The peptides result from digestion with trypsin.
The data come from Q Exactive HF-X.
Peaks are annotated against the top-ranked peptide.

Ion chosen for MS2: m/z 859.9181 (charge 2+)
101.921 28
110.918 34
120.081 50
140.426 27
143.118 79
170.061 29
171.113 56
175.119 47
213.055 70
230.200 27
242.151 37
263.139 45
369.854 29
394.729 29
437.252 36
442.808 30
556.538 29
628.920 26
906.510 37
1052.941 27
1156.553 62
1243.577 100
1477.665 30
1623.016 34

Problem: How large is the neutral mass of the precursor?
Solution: Taking the proton mass 1.00728 off the m/z and then multiplying by 2 gives 1717.822 Da.

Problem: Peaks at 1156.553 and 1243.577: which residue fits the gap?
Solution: The gap is 87.024, which matches serine (S), residue mass 87.032.

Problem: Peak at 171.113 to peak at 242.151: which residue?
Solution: Difference 71.038, in line with alanine (A) (residue mass 71.037).

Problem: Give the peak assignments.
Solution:
  175.119 y1
  437.252 y3
  906.510 y7
  1156.553 y9
  1243.577 y10
  171.113 b2
  242.151 b3
  143.118 a2
  263.139 int YV
  120.081 imm(F)

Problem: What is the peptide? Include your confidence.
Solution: GLASFSTC[Methylthio]DLIQYVR
Confidence: high
Not ruled out: nothing close

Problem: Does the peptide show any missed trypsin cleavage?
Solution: No missed cleavages.